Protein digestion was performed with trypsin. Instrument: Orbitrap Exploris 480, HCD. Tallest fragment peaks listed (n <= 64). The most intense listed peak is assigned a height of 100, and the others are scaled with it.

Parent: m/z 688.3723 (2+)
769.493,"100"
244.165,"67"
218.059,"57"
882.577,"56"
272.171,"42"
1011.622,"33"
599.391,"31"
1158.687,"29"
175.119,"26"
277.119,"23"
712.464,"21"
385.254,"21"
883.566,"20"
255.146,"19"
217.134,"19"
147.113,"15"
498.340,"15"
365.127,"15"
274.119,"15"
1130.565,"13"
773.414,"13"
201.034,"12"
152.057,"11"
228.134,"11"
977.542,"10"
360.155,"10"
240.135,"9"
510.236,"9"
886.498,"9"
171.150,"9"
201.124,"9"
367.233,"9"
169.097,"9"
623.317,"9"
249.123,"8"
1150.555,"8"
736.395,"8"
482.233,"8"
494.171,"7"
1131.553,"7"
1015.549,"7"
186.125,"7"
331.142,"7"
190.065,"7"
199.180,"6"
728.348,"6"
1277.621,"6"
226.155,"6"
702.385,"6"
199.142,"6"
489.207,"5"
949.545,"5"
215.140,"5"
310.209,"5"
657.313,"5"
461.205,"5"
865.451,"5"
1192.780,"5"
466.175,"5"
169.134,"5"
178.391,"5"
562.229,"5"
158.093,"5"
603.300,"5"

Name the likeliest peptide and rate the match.
GC[Carbamidomethyl]FELGLTIIPR
Certainty: 0.99

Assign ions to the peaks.
y1+ = 175.119; y2+ = 272.171; y3+ = 385.254; y4+ = 498.340; y5+ = 599.391; y6+ = 712.464; y7+ = 769.493; y8+ = 882.577; y9+ = 1011.622; y10+ = 1158.687; b2+ = 218.059; b3+ = 365.127; b4+ = 494.171; y1-NH3+ = 158.093; y2-NH3+ = 255.146; a2+ = 190.065; a4+ = 466.175; internal-LT = 215.140; internal-FE-CO = 249.123; internal-FE = 277.119